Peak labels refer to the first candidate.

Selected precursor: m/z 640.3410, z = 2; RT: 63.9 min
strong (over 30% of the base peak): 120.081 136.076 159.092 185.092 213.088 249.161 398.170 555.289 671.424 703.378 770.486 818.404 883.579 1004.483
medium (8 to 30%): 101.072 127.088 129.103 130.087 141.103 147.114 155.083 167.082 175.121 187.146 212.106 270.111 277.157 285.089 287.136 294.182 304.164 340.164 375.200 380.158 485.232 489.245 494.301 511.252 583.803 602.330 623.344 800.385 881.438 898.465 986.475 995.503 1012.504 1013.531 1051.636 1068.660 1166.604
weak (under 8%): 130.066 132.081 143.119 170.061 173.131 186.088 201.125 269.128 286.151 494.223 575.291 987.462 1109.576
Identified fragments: 147.114 (y1 +K), 294.182 (y2 +F), 494.301 (y4 +SI), 623.344 (y5 +E), 898.465 (y7 +QF), 1012.504 (y8 +N), 1109.576 (y9 +P), 555.289 (y9++), 1166.604 (y10 +G), 583.803 (y10++), 986.475 (b9), 129.103 (y1-H2O), 130.087 (y1-NH3), 277.157 (y2-NH3), 881.438 (y7-NH3), 995.503 (y8-NH3), 575.291 (y10-NH3++), 143.119 (a2), 269.128 (int GPN), 340.164 (int PNQ), 101.072 (Imm-Q), 120.081 (Imm-F)
Potential peptides:
  LGPNQFESIFK | 99%
Molecular formula: C60H90N14O17
Calculated mass: 1278.6608 Da
Bond coverage: 8 of 10
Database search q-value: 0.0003
From protein: Mitochondrial adapter protein MCP1 (MCP1, Q12106)

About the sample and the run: The sample derives from Saccharomyces cerevisiae. Experimental condition: material: mitochondria; genotype: fmp40 deletion; method: Orbitrap Exploris 480, DDA positive mode. The enzyme used for digestion was trypsin. Fragmentation: HCD.